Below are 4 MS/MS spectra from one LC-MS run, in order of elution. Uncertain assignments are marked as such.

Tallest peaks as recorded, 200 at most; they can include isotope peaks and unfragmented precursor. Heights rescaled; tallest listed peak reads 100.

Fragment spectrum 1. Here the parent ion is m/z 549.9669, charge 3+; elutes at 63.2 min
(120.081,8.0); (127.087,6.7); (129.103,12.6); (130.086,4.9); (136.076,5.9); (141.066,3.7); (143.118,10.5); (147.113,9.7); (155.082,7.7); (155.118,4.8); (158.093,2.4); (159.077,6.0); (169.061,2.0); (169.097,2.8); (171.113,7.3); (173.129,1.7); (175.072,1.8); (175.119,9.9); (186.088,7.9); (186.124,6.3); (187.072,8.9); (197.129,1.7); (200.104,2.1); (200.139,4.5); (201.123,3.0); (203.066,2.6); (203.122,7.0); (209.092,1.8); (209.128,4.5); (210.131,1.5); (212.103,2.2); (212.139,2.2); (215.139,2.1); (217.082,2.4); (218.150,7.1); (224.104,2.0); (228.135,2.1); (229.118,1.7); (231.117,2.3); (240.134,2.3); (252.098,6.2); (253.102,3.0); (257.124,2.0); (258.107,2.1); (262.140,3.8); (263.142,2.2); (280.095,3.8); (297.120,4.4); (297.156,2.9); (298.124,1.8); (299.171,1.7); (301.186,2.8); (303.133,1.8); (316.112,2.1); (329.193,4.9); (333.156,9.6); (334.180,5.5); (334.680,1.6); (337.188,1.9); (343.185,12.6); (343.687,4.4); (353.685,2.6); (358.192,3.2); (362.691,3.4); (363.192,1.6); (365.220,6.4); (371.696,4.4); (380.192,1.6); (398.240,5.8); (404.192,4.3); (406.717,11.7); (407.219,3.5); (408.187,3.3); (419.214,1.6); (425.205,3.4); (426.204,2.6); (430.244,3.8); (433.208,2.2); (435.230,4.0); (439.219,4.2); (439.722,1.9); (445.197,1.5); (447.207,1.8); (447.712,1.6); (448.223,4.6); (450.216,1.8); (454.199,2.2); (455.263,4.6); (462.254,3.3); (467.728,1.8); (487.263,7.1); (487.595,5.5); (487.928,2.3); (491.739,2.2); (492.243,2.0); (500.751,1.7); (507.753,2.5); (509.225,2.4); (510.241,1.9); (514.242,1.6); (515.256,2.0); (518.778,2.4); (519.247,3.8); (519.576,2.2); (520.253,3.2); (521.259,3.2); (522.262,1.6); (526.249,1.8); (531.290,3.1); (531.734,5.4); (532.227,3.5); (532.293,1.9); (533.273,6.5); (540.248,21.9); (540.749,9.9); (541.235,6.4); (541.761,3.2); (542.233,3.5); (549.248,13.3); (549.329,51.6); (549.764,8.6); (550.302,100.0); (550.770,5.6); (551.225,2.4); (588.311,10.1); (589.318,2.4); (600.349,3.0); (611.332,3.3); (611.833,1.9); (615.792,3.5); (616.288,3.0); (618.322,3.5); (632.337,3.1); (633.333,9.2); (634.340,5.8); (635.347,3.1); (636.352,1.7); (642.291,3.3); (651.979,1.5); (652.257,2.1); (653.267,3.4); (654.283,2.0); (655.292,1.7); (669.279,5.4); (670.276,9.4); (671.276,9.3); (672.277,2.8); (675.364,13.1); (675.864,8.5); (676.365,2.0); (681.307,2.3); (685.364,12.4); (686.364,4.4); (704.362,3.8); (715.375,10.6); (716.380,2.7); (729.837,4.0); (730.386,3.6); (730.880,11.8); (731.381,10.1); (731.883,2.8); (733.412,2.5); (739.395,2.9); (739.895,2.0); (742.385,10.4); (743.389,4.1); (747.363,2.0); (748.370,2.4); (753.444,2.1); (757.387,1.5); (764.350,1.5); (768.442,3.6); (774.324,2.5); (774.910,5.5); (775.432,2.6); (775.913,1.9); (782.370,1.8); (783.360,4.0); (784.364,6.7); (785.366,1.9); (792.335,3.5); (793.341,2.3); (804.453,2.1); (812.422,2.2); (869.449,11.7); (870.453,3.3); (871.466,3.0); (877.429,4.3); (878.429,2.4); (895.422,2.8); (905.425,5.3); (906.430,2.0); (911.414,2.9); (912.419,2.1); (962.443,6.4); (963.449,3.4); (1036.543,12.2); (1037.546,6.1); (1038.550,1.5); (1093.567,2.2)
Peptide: VAQGAK(cam)PGEGGQLPGPK (prob. 75%); alternatively something else (prob. 25%)
Marked peaks: 675.364 y14++, 129.103 y1-H2O, 1036.543 y11, 730.880 y15-NH3++, 143.118 a2, 742.385 b16-H2O++, 731.381 y15-NH3++ 13C, 147.113 y1, 675.864 y14++ 13C, 171.113 b2, 1037.546 y11 13C, 398.240 y4, 774.910 y16++, 130.086 y1-NH3, 730.386 y15-H2O++, 611.332 y12++, 739.395 y15++, 731.883 y15-NH3++ 13C2, 301.186 y3, 518.778 y11++, 676.365 y14++ 13C2, 739.895 y15++ 13C, 611.833 y12++ 13C, 299.171 b3, 1038.550 y11 13C2

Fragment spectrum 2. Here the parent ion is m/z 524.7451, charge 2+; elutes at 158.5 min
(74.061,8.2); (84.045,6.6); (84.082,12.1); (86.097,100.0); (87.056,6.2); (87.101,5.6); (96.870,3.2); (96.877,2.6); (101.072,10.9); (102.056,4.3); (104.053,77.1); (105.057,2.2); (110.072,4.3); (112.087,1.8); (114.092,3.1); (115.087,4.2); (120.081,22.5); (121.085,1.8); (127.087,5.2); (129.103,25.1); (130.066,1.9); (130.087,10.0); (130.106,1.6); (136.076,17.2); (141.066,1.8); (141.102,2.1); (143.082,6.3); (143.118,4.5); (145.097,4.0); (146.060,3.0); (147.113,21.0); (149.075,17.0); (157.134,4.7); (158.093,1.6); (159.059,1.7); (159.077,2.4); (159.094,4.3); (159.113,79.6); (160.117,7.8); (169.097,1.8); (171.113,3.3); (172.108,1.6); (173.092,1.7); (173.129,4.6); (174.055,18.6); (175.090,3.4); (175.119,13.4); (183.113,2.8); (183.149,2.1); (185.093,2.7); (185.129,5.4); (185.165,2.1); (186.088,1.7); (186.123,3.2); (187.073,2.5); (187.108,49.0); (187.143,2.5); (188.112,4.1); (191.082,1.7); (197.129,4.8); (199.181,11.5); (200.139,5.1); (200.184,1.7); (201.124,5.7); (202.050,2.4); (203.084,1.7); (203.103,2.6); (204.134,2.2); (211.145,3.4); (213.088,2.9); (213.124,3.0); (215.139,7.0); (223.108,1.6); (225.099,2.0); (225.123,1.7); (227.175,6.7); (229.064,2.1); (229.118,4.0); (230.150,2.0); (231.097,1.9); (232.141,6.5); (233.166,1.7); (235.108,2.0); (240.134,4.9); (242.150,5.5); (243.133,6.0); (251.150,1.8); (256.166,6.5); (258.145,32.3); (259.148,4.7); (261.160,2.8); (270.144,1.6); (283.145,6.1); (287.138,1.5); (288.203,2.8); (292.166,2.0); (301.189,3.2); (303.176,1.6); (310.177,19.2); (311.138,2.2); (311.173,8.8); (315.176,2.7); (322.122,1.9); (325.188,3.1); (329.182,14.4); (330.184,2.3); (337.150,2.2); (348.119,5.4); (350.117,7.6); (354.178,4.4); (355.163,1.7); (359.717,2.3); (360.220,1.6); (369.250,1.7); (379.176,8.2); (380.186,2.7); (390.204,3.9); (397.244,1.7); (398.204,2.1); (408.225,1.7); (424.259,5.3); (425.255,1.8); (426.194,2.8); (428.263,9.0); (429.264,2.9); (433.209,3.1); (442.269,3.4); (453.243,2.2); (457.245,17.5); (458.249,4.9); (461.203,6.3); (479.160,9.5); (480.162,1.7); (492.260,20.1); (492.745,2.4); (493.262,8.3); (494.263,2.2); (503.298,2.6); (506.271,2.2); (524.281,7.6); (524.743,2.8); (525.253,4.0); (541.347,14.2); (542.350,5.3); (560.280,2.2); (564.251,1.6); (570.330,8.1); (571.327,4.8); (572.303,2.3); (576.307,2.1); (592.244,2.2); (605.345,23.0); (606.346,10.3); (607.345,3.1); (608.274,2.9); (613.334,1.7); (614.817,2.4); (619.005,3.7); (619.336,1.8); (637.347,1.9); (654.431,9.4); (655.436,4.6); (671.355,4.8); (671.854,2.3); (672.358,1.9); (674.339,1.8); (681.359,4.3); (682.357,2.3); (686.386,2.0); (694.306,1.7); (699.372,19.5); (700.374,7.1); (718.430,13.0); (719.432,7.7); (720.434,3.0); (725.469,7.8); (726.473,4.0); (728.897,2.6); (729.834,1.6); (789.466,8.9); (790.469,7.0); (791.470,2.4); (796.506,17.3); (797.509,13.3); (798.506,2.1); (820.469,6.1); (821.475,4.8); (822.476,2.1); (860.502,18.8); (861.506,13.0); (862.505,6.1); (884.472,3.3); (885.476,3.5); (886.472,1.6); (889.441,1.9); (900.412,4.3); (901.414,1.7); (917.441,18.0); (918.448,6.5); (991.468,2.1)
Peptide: MW(diox)EIFYK (prob. 90%)
Elemental formula: C51H69N9O13S; Share of listed intensity explained: 34%
Marked peaks: 86.097 L/I immonium, 104.053 M immonium, 129.103 y1-H2O, 120.081 F immonium, 147.113 y1, 699.372 y5, 310.177 y2, 917.441 y6, 457.245 y3, 136.076 Y immonium, 84.082 K-NH3 immonium, 130.087 y1-NH3, 479.160 b3, 570.330 y4, 350.117 b2, 700.374 y5 13C, 84.045 E-H2O immonium, 918.448 y6 13C, 461.203 internal W(diox)EI, 87.101 L/I immonium 13C, 458.249 y3 13C, 102.056 E immonium, 681.359 y5-H2O, 159.094 W immonium, 900.412 y6-NH3, 390.204 internal EIF, 608.274 internal W(diox)EIF, 524.743 prec++, 682.357 y5-H2O 13C, 592.244 b4, 105.057 M immonium 13C, 292.166 y2-H2O, 322.122 a2, 121.085 F immonium 13C, 480.162 b3 13C, 901.414 y6-NH3 13C, 130.106 y1-H2O 13C, 564.251 a4

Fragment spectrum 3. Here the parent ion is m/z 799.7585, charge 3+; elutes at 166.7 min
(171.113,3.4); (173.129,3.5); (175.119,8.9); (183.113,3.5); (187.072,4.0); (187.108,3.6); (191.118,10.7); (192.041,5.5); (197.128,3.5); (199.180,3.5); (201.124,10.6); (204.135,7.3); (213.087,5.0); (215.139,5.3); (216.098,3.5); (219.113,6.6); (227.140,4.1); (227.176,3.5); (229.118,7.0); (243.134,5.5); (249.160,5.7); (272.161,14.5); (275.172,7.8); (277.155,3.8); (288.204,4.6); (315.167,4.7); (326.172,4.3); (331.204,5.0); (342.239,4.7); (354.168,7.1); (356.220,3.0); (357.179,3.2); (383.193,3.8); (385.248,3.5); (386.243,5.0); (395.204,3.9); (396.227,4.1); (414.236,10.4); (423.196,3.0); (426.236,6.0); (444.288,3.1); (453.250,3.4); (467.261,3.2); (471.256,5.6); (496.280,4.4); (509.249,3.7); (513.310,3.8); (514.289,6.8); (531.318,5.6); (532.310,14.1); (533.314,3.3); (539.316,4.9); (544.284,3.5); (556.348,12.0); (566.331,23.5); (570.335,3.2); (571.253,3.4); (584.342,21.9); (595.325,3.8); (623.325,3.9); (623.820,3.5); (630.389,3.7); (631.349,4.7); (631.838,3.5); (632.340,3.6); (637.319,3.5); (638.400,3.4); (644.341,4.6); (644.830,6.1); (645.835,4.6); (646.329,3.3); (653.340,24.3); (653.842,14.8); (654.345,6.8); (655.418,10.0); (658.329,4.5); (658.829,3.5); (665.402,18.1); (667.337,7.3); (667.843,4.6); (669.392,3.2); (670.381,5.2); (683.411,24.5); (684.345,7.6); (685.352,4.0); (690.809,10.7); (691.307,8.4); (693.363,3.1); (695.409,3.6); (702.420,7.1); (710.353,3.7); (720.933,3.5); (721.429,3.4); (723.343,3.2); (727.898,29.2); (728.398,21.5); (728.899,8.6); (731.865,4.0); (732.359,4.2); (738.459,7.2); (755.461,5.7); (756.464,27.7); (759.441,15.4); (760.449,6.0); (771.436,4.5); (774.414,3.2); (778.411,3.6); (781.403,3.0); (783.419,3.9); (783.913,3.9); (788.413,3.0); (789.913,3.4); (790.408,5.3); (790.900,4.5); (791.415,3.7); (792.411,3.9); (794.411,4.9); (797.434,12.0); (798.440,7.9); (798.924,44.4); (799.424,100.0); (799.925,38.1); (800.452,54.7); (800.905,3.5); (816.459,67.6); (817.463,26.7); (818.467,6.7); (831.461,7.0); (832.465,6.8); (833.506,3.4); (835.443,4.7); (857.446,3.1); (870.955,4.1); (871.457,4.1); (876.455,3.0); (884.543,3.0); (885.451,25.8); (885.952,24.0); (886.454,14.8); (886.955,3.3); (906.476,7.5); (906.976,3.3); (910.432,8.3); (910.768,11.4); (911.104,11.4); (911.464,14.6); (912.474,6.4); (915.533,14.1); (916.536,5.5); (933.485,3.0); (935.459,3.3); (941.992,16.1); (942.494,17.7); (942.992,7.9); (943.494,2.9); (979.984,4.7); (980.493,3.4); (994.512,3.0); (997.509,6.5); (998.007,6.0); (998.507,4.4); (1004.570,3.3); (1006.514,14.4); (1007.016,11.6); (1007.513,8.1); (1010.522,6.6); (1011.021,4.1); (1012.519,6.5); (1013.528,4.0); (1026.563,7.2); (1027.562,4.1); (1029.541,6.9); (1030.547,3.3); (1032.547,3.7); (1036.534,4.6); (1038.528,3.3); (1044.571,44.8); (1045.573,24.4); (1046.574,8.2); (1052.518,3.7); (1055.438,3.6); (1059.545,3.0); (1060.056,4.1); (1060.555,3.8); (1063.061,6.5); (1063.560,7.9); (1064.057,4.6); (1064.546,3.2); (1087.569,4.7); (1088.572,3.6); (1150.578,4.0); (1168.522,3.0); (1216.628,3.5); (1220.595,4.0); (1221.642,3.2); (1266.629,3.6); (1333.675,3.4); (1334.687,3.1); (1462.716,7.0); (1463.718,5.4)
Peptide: SALLELGEEPPHTHVLNDLVGR picked at isotope +1 (prob. 90%)
Elemental formula: C105H170N30O34; Share of listed intensity explained: 24%
Marked peaks: 799.424 prec+++, 727.898 y13++, 885.451 y16++, 885.952 y16++ 13C, 728.398 y13++ 13C, 942.494 y17++ 13C, 941.992 y17++, 886.454 y16++ 13C2, 272.161 b3, 1006.514 y18++, 1007.016 y18++ 13C, 175.119 y1, 728.899 y13++ 13C2, 1007.513 y18++ 13C2, 1063.560 y19++ 13C, 942.992 y17++ 13C2, 514.289 b5, 1063.061 y19++, 997.509 y18-H2O++, 998.007 y18-H2O++ 13C, 1064.057 y19++ 13C2, 998.507 y18-H2O++ 13C2, 496.280 b5-H2O, 783.419 y14-H2O++, 792.411 y14++, 385.248 b4, 886.955 y16++ 13C3, 1004.570 y9-H2O, 933.485 y17-NH3++, 943.494 y17++ 13C3

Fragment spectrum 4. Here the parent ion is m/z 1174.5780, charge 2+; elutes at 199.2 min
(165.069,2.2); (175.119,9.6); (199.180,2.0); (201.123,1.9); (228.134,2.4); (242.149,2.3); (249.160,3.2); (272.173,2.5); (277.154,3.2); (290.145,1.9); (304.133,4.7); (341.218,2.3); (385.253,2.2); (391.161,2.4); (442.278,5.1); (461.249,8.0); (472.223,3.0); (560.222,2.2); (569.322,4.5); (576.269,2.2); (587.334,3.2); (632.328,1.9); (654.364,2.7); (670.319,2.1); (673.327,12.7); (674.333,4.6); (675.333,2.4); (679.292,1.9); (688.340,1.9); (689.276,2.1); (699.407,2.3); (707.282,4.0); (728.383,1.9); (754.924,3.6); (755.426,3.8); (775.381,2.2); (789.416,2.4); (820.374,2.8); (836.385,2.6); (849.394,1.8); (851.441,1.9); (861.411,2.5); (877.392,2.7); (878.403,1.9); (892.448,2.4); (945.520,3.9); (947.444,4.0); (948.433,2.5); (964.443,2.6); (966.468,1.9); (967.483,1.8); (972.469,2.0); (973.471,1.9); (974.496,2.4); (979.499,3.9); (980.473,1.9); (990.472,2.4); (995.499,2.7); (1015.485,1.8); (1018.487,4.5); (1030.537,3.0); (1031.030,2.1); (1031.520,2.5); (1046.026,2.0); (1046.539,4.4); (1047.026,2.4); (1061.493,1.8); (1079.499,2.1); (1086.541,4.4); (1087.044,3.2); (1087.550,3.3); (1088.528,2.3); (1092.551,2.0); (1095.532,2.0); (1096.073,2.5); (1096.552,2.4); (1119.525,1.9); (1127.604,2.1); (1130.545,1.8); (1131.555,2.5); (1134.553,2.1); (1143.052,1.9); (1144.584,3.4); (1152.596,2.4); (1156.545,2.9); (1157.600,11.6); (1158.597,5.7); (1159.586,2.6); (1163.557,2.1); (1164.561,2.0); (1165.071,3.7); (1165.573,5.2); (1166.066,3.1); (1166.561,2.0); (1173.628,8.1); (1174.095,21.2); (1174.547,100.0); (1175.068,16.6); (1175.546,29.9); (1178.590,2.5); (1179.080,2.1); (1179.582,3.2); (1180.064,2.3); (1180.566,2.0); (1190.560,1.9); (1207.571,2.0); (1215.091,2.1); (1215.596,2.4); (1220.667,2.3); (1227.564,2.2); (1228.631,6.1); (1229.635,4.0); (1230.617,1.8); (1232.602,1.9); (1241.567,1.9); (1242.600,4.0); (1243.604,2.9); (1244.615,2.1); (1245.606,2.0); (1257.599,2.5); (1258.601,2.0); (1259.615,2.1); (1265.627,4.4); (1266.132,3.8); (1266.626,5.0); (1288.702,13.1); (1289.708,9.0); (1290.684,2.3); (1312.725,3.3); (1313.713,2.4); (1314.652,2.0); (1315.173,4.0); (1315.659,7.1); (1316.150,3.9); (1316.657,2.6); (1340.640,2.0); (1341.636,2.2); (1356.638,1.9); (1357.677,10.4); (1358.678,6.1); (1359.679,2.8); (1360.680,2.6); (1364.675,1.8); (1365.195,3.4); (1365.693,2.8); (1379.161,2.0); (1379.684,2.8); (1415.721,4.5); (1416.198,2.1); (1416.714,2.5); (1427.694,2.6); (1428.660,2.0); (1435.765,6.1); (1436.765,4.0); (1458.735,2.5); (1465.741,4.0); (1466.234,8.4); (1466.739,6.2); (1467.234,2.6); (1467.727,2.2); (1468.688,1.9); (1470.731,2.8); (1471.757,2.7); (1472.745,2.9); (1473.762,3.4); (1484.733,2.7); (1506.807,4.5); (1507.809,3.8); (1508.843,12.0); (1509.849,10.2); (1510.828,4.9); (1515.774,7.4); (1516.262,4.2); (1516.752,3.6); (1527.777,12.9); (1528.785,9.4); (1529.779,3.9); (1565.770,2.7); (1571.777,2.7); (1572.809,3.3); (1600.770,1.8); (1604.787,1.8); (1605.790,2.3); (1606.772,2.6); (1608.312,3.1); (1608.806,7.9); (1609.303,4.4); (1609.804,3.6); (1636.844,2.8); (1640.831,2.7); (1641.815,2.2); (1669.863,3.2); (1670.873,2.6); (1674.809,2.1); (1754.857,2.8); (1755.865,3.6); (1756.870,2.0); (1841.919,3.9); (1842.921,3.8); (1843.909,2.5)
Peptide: GDDGGLYYAFPVLSHTPDGLPR picked at isotope +1 (prob. 99%)
Elemental formula: C107H155N27O33; Share of listed intensity explained: 12%
Marked peaks: 1288.702 y12, 175.119 y1, 1289.708 y12 13C, 1435.765 y13, 1165.573 prec-H2O++ 13C, 442.278 y4, 1506.807 y14, 1436.765 y13 13C, 979.499 y9, 1507.809 y14 13C, 1165.071 prec-H2O++, 587.334 y11-H2O++, 1669.863 y15, 1166.066 prec-H2O++ 13C2, 1030.537 y19++, 654.364 y6, 1670.873 y15 13C, 272.173 y2, 892.448 y8, 385.253 y3, 1031.030 y19++ 13C, 1166.561 prec-H2O++ 13C3

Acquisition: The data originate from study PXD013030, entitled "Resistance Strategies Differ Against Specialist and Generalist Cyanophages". The study examines how naturally resistant marine Synechococcus cyanobacteria resist infection by specialist and generalist cyanophages, and whether resistance acts outside the cell (blocking entry) or inside it (arrest during infection). Proteomics was run on cyanobacterial cultures infected with cyanophages, plus an uninfected culture. The proteins were cleaved with trypsin. Instrument: Q Exactive (fragmentation by HCD).